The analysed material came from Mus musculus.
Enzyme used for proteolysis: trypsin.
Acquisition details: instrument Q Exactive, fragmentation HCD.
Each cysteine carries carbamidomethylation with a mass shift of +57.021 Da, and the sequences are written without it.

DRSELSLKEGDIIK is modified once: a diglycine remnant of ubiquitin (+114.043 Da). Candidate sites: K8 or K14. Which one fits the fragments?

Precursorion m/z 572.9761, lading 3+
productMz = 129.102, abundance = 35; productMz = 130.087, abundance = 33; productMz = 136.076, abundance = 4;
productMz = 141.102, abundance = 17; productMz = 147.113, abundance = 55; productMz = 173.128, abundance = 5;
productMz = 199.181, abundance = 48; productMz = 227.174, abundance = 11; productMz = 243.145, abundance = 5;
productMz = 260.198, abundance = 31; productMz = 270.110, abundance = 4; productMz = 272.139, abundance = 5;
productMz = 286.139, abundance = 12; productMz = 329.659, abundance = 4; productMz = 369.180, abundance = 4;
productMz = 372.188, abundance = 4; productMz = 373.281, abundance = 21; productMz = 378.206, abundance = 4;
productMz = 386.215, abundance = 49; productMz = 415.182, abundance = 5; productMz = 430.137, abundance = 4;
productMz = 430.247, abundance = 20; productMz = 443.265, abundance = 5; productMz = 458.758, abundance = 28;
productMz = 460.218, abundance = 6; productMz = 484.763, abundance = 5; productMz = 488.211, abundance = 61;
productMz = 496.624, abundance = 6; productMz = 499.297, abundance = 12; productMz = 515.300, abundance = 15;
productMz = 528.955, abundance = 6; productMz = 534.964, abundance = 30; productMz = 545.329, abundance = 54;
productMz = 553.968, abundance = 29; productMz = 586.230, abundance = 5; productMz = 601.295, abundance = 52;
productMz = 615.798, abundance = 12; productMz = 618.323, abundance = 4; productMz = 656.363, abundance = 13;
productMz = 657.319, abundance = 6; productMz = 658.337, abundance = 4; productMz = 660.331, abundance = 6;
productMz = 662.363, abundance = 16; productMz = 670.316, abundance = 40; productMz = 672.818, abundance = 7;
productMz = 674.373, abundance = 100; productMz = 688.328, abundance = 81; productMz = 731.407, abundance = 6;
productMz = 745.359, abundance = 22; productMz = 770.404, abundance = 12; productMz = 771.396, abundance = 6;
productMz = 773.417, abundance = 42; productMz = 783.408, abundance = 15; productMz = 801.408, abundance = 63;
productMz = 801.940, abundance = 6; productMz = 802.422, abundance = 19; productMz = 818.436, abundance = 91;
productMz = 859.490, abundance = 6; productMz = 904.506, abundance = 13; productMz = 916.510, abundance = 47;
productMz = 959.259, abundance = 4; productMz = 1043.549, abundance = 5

Assigned site K8: DRSELSLK(+114.04)EGDIIK. On the basis of y1+ at 147.113, y5+ at 545.329 and y6+ at 674.373, the site that fits is K8, not K14.

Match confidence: 0.99
Fragment assignments: 674.373 = y6+, 688.328 = b6+, 801.408 = b7+, 488.211 = b4+, 147.113 = y1+, 545.329 = y5+, 601.295 = b5+, 199.181 = int. II-CO, 916.510 = y7+, 773.417 = a7+, 670.316 = b6-H2O+, 129.102 = y1-H2O+, 130.087 = y1-NH3+, 260.198 = y2+, 458.758 = y7++, 373.281 = y3+, 515.300 = y8++, 656.363 = y6-H2O+, 286.139 = int. GDI, 227.174 = int. II, 672.818 = b11++, 460.218 = a4+, 660.331 = a6+, 415.182 = int. EGDI, 272.139 = b2+, 443.265 = int. SLK(+114.04), 1043.549 = b8+, 372.188 = int. K(+114.04)E